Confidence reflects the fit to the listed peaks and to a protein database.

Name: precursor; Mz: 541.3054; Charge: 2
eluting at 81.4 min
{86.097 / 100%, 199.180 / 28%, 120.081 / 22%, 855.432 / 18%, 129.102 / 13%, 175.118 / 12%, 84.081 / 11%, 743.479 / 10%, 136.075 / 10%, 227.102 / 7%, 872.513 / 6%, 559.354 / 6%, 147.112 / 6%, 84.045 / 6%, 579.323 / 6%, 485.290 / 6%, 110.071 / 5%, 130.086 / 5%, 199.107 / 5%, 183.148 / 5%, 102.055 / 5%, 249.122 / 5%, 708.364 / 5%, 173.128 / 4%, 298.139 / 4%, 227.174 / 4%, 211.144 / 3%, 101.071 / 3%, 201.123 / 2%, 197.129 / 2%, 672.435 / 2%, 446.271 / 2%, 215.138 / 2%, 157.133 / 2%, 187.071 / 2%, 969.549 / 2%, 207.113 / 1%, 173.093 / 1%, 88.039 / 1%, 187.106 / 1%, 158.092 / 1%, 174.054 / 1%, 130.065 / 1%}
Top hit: LIFEQYLR (confidence 95%)
Modified residues: none
Molecular formula: C52H80N12O13
Monoisotopic mass: 1080.5968 Da
Explained intensity: 63%
Bonds covered: 4 of 7
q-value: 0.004
From protein: Uncharacterized protein (PANT1444_LOCUS19509, A0A7S0I1X1)
Residues: 257-264
Taxon: Phaeocystis antarctica
Observed mass: 1080.596 Da
Order taken from the database: Q5-L7
Peak annotations:
84.045,immonium E-H2O
86.097,immonium L/I
101.071,immonium Q
102.055,immonium E
120.081,immonium F
136.075,immonium Y
158.092,y1-NH3
175.118,y1
199.180,a2
227.174,b2
579.323,y4
708.364,y5
855.432,y6

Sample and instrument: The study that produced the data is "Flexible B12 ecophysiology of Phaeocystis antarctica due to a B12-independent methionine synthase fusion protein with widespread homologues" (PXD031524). The material is from Phaeocystis antarctica. The protease used was trypsin. Source instrument: Q Exactive.